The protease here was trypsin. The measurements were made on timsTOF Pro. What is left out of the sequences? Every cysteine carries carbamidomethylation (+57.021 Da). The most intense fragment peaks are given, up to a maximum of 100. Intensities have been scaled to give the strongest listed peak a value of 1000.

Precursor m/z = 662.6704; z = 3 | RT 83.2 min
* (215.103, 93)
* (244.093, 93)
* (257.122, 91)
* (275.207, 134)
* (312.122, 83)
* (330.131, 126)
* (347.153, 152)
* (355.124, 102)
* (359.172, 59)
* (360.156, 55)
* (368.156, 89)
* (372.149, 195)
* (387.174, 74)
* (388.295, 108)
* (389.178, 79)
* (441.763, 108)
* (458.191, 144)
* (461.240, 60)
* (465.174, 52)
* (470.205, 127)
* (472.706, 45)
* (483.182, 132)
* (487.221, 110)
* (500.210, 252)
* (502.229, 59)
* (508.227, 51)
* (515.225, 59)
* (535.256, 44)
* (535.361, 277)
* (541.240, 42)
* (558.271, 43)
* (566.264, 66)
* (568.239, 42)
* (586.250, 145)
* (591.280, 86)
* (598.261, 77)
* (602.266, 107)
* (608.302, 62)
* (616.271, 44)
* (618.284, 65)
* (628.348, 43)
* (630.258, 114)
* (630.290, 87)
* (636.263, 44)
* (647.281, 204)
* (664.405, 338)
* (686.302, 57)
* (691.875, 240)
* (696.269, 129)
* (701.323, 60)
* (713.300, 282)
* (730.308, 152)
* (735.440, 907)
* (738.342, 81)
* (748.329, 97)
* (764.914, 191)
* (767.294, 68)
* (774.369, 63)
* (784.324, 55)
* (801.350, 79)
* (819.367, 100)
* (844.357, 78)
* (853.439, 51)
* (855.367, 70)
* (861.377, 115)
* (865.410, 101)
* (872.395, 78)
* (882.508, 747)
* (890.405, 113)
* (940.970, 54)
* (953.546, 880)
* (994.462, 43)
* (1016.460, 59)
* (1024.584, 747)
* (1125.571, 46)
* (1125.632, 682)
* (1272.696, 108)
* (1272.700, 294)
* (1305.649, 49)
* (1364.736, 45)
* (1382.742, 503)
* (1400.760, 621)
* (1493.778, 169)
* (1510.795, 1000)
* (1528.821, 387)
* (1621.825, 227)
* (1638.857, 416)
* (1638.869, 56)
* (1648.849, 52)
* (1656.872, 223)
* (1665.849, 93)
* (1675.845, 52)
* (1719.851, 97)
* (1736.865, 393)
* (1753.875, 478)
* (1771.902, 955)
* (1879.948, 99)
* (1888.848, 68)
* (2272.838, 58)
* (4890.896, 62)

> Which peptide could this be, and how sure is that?
DVDQQQFTAAFAEFLKK
Probability: 0.99

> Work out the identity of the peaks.
215.103 = b2; 244.093 = int(DQ); 275.207 = y2; 312.122 = b3-H2O; 330.131 = b3; 372.149 = int(DQQ); 388.295 = y3; 441.763 = y7++; 458.191 = b4; 461.240 = int(AEFL); 500.210 = int(DQQQ); 535.361 = y4; 568.239 = b5-H2O; 586.250 = b5; 628.348 = y11-NH3++; 664.405 = y5; 691.875 = y12-H2O++; 735.440 = y6; 764.914 = y13++; 844.357 = b7-NH3; 861.377 = b7; 882.508 = y7; 953.546 = y8; 1024.584 = y9; 1125.632 = y10; 1272.700 = y11; 1382.742 = y12-H2O; 1400.760 = y12; 1510.795 = y13-H2O; 1528.821 = y13; 1638.869 = y14-H2O; 1656.872 = y14; 1753.875 = y15-H2O; 1771.902 = y15